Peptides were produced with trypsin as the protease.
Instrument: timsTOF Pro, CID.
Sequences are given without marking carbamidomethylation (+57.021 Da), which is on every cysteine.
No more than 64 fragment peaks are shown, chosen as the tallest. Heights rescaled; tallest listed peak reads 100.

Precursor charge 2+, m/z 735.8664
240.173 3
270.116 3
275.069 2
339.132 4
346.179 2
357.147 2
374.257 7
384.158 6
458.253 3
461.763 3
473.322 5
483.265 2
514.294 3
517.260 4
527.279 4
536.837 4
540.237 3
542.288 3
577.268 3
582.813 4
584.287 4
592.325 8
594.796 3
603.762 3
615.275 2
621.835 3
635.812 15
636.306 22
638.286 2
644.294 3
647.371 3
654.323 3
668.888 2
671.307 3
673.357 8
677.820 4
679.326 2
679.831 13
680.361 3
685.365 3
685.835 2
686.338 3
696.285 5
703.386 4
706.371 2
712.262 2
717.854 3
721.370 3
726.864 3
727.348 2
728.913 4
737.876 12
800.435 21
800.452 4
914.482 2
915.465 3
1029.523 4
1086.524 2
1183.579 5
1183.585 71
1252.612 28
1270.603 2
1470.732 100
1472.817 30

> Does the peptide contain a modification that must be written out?
None.

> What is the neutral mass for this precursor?
Neutral mass = 2 × (m/z − 1.00728) = 1469.718 Da.

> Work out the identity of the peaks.
m/z 1470.732: parent
m/z 1252.612: y12-H2O
m/z 800.435: y7
m/z 635.812: y12²⁺
m/z 374.257: y3
m/z 384.158: int. PGDN
m/z 473.322: y4
m/z 1183.579: y11
m/z 703.386: y6
m/z 1029.523: y9
m/z 686.338: y6-NH3
m/z 685.365: y6-H2O
m/z 671.307: b7
m/z 726.864: parent-H2O²⁺
m/z 727.348: parent-NH3²⁺
m/z 357.147: int. SPGD
m/z 1086.524: y10
m/z 679.326: y13²⁺
m/z 914.482: y8
m/z 1270.603: y12

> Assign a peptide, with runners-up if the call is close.
- ISSPGDNPDDVKAR	99%